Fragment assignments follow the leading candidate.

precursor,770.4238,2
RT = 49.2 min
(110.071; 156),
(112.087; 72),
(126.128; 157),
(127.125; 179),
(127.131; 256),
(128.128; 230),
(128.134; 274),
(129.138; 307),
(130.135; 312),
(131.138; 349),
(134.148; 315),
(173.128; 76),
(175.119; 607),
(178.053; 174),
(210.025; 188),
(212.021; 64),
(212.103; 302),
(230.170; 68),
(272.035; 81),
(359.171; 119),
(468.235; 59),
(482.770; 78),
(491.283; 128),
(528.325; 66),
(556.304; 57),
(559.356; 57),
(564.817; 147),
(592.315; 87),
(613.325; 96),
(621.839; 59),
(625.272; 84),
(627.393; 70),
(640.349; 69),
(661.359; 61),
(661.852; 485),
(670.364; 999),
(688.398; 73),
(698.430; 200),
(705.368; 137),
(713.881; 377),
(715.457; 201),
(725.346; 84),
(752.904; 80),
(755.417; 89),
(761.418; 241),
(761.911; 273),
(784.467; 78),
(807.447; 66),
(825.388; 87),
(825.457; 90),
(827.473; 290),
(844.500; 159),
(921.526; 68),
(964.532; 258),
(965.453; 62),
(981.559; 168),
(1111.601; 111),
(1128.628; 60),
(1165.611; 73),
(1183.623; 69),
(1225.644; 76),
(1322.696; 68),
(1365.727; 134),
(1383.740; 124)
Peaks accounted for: 175.12 y1 +R | 715.46 y6 | 844.50 y7 +E | 981.56 y8 +H | 491.28 y8²⁺ | 1128.63 y9 +F | 564.82 y9²⁺ | 621.84 y10²⁺ +N | 670.36 y11²⁺ +P | 713.88 y12²⁺ +S | 825.39 b7 | 1365.73 b12 | 528.33 y4-NH3 | 627.39 y5-NH3 | 698.43 y6-NH3 | 827.47 y7-NH3 | 964.53 y8-NH3 | 482.77 y8-NH3²⁺ | 1111.60 y9-NH3 | 556.30 y9-NH3²⁺ | 1225.64 y10-NH3 | 613.33 y10-NH3²⁺ | 1322.70 y11-NH3 | 661.36 y11-H2O²⁺ | 661.85 y11-NH3²⁺ | 705.37 y12-NH3²⁺ | 173.13 a2 | 761.42 p-H2O²⁺ | 761.91 p-NH3²⁺ | 212.10 internal PN | 359.17 internal PNF | 625.27 internal PNFHE | 110.07 immonium H | 112.09 immonium R-NH3
Sequence: LSPNFHEAVTLRR (prob. 99%)
Calculated monoisotopic mass: 1538.8318 Da
Backbone bonds with an ion: 8 of 12
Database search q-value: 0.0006
From protein: Prostaglandin reductase-3 (Ptgr3, Q8BGC4)
Measured neutral mass: 1538.833 Da

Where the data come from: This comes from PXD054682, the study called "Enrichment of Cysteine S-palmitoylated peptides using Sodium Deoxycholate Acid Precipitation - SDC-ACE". Species listed for the study: Acyrthosiphon pisum and Mus musculus. Recorded for this sample: material: tissue membrane protein fraction (pooled TMT mix of six tissues); tmt channels: kidney, heart, brain, liver, brown adipose tissue, white adipose tissue (2 replicates each), tissue mixture; extract: SDC-ACE enriched de-palmitoylated peptides; method: TMTpro labelling, high pH RP fractionation, Orbitrap Exploris 480, HCD; fraction: high pH fraction 01. The digesting enzyme was trypsin. The spectra were recorded with HCD fragmentation.